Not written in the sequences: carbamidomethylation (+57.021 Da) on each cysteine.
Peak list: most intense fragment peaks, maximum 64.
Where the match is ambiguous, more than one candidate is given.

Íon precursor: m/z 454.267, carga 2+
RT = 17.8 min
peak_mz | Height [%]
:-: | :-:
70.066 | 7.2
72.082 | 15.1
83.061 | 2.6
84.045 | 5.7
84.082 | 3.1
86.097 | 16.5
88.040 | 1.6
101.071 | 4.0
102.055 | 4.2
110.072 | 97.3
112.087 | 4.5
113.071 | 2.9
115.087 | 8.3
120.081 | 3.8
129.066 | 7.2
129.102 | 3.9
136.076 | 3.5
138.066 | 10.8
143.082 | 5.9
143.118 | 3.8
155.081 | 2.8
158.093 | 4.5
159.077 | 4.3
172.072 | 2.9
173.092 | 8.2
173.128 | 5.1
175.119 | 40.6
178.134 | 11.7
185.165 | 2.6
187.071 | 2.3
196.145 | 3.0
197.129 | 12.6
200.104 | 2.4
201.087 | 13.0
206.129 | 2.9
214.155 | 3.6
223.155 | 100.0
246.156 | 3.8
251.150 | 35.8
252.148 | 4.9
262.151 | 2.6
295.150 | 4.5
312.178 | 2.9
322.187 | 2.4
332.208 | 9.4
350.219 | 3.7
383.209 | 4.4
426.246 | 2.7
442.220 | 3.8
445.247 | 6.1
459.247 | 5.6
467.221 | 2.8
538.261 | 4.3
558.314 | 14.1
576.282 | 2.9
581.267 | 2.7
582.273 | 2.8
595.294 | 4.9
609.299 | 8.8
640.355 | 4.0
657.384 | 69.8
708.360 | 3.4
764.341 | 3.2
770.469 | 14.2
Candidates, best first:
#1 HIVVFHR	99%
Molecular formula: C43H66N14O8
Theoretical neutral mass: 906.5188 Da
Share of listed intensity explained: 68%
From protein: Carnitine O-acetyltransferase (FRAAL1805, Q0RPS4)
Observed mass: 906.519 Da
Residues whose order the peaks leave open: none
Peak identities:
imm V	72.082
imm L/I	86.097
imm H	110.072
imm R-NH3	112.087
imm F	120.081
y1-NH3	158.093
y1	175.119
a2	223.155
b2	251.150
y2-NH3	295.150
y2	312.178
b3-H2O	332.208
b3	350.219
y3-NH3	442.220
y3	459.247
y4	558.314
y5-NH3	640.355
y5	657.384
y6	770.469

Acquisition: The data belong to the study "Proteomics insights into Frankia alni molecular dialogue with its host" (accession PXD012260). The material is from Frankia alni ACN14a. The sample was digested using trypsin. MS instrument: Q Exactive.